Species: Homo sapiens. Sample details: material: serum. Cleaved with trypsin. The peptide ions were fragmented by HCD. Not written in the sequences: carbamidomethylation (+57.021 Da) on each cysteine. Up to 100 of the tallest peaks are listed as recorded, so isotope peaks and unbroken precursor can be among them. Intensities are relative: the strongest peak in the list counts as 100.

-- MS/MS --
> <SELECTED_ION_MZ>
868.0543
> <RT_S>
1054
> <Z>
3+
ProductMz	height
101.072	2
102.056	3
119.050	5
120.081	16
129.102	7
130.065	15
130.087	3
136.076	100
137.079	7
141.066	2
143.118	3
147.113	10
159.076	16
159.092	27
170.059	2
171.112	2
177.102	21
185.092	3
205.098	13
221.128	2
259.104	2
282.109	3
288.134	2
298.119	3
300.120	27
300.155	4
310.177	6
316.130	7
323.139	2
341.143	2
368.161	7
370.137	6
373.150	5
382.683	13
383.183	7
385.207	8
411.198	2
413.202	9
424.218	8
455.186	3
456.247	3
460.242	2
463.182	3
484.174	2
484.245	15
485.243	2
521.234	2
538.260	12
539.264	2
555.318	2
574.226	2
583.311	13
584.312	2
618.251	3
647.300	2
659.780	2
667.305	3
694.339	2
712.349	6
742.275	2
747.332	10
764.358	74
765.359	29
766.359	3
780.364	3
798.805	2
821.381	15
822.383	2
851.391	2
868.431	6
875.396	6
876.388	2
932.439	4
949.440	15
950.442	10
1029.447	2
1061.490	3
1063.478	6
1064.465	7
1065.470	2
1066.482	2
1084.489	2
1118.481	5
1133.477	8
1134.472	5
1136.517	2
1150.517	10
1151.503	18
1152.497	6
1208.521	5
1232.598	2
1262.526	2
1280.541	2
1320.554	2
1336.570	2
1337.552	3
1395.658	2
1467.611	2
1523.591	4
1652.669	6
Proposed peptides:
  [Acetyl]-GFYPSDISVEWESNGQPENNYK - 0.90
Modifications: acetylation on the N-terminus | Chemical formula: C116H160N28O41 | Precursor error: +4.4 ppm | Explained intensity: 62% | Backbone bonds with an ion: 9 of 21 | Protein match: Immunoglobulin heavy constant gamma 2 (IGHG2, P01859) | Position in protein: 250-271 | Neutral mass: 2601.141 Da | Order taken from the database: G1-E12, G15-Q16
Labelled peaks: y1+ at 147.113; y2+ at 310.177; y3+ at 424.218; y4+ at 538.260; y5+ at 667.305; y6+ at 764.358; y6++ at 382.683; y8+ at 949.440; y9+ at 1063.478; y10+ at 1150.517; y1-H2O+ at 129.102; y1-NH3+ at 130.087; y4-NH3+ at 521.234; y6-NH3+ at 747.332; y7-NH3+ at 875.396; y10-NH3+ at 1133.477; y11-NH3+ at 1262.526; internal-PS at 185.092; internal-SNG at 259.104; internal-PSD-H2O at 282.109; internal-EW-CO at 288.134; internal-EW-H2O at 298.119; internal-PSD at 300.120; internal-EW at 316.130; internal-PEN at 341.143; internal-PSDI at 413.202; internal-PENN at 455.186; internal-YPSD at 463.182; internal-PENNY at 618.251; Imm-Q at 101.072; Imm-E at 102.056; Imm-F at 120.081; Imm-Y at 136.076; Imm-W at 159.092; Imm-Y iso1 at 137.079; y6++ iso1 at 383.183; y4+ iso1 at 539.264; y6+ iso1 at 765.359; y6+ iso2 at 766.359; y8+ iso1 at 950.442; y10-NH3+ iso1 at 1134.472